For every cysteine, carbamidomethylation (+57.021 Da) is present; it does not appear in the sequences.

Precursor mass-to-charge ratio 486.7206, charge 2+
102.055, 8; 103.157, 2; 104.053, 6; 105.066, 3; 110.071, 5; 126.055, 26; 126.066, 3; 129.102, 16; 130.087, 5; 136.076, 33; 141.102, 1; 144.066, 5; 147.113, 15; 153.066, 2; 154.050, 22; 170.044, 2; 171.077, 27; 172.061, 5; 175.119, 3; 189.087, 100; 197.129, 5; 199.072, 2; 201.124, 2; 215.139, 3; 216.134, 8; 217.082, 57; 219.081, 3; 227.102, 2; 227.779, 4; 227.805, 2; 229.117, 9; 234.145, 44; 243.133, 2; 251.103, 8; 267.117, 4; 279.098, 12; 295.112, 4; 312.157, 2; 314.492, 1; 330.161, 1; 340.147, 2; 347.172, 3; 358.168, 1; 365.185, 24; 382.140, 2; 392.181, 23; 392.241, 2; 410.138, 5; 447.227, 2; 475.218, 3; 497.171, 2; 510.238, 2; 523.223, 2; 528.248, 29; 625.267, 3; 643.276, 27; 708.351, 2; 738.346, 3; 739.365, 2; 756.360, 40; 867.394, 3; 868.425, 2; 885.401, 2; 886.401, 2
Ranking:
#1 SELDYMSK	0.99
Mods: none | Chemical formula: C41H65N9O16S | Precursor mass error: -0.4 ppm | Intensity explained: 79% | Backbone bonds with an ion: 7 of 7 | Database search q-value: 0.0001 | Protein match: Titin (Ttn, A2ASS6) | Organism: Mus musculus | Measured neutral mass: 971.427 Da | Order not shown by the fragments: none
Peak identities: 147.113 [y1], 234.145 [y2], 365.185 [y3], 528.248 [y4], 643.276 [y5], 756.360 [y6], 885.401 [y7], 217.082 [b2], 129.102 [y1-H2O], 130.087 [y1-NH3], 216.134 [y2-H2O], 347.172 [y3-H2O], 510.238 [y4-H2O], 625.267 [y5-H2O], 738.346 [y6-H2O], 867.394 [y7-H2O], 199.072 [b2-H2O], 312.157 [b3-H2O], 189.087 [a2], 201.124 [int LD-CO], 215.139 [int EL-CO], 219.081 [int MS], 229.117 [int LD], 243.133 [int EL], 251.103 [int DY-CO], 267.117 [int YM-CO], 279.098 [int DY], 295.112 [int YM], 382.140 [int YMS], 392.181 [int LDY], 410.138 [int DYM], 497.171 [int DYMS], 523.223 [int LDYM], 102.055 [E immonium], 104.053 [M immonium], 136.076 [Y immonium]

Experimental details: The specimen is from Mus musculus. Tissue powder lysed in guanidine hydrochloride, reduced, alkylated, trypsin digested, SPE desalted; nanoLC on 50 cm C18 column, Orbitrap Exploris 480, BoxCar DDA acquisition for individual samples; high-pH fractionated pooled library acquired by DDA. The sample: strain: PWK/PhJ; material: heart. Enzyme: trypsin. For these measurements the instrument was Orbitrap Exploris 480 and fragmentation was done by HCD.